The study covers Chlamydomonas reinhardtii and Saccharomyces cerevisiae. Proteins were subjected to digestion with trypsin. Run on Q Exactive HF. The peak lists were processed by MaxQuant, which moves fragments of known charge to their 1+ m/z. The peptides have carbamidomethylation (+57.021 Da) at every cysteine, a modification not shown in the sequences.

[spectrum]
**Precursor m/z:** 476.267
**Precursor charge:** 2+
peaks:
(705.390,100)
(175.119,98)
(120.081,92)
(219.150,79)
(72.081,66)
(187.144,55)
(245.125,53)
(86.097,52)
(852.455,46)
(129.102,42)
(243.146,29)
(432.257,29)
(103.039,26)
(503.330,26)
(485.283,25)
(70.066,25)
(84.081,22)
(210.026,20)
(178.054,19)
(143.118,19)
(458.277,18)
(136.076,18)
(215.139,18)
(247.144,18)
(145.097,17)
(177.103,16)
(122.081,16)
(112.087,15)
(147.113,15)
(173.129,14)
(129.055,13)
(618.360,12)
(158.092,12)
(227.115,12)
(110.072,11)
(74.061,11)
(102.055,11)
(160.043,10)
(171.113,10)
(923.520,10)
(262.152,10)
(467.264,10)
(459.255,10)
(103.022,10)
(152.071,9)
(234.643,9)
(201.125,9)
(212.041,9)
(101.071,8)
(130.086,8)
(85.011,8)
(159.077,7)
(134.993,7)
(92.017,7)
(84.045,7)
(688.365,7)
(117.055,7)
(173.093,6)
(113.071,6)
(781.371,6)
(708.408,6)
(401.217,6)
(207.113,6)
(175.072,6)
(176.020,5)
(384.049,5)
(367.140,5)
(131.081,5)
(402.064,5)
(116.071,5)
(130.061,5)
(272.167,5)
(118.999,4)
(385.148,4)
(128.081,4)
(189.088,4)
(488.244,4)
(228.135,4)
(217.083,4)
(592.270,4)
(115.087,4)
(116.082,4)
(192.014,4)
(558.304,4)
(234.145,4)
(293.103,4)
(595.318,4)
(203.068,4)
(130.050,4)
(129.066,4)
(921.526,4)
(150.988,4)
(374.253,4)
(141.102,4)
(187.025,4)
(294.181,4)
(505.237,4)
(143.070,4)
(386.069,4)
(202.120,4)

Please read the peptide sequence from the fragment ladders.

Charge 2+ and m/z 476.267 put the neutral mass of the precursor at 950.519 Da.

y ions, from the C-terminus, starting at water plus a proton (19.018):
y1 175.119: +156.101 = R
y 503.330: +328.211 = a stretch of undetermined residues
y 618.360: +115.030 = D
y 705.390: +87.030 = S
y 852.455: +147.065 = F
Step from the last y ion to MH+: 99.07 = V

Combined: VFSD<gap 328.211>R. These steps give only the mass of each gap.

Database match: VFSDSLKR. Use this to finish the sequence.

328.211 = SLK (calculated 328.211)
Its calculated mass is 950.519 Da, and the precursor gives 950.519.

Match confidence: confident, 98%
Marked peaks:
mz,ion
72.081,Imm-V
84.081,Imm-K-NH3
86.097,Imm-L/I
112.087,Imm-R-NH3
120.081,Imm-F
158.092,y1-NH3
173.129,SL-CO internal
175.072,SD-CO internal
175.119,y1
201.125,SL internal
203.068,SD internal
219.150,a2
247.144,b2
467.264,p-H2O^2
503.330,y4
618.360,y5
688.365,y6-NH3
705.390,y6
852.455,y7